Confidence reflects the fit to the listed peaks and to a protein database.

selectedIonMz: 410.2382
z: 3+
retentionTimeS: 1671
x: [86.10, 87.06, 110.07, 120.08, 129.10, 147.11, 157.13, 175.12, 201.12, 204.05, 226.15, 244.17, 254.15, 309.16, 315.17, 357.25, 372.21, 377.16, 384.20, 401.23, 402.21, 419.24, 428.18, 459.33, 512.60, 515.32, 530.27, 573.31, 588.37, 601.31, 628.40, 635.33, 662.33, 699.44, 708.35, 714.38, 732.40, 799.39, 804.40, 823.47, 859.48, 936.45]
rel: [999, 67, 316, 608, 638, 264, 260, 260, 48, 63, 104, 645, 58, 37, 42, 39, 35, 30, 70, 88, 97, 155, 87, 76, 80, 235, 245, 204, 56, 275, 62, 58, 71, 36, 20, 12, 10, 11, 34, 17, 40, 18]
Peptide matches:
* RASSQALGTIPK: 99%
Elemental formula: C52H93N17O17 | Monoisotopic mass: 1227.6935 Da | Precursor mass error: -0.6 ppm | Source protein: Microspherule protein 1 (Mcrs1, Q99L90) | Residues: 33-44 | Organism: Mus musculus | Measured neutral mass: 1227.693 Da | Order not shown by the fragments: R1-S3, G8-T9
Assigned peaks: 86.10 [imm. L/I]; 129.10 [y1-H2O]; 147.11 [y1]; 226.15 [y2-H2O]; 244.17 [y2]; 315.17 [b3]; 357.25 [y3]; 384.20 [b4-H2O]; 402.21 [b4]; 515.32 [y5]; 530.27 [b5]; 573.31 [a6]; 601.31 [b6]; 628.40 [y6]; 699.44 [y7]; 714.38 [b7]

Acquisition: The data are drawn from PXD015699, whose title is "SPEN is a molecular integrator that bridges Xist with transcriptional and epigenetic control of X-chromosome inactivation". Sample from Mus musculus. Sample conditions: material: nuclear extract; extract: GFP-trap immunoprecipitate. For digestion, trypsin was used. Run on Q Exactive HF-X, fragmented with HCD.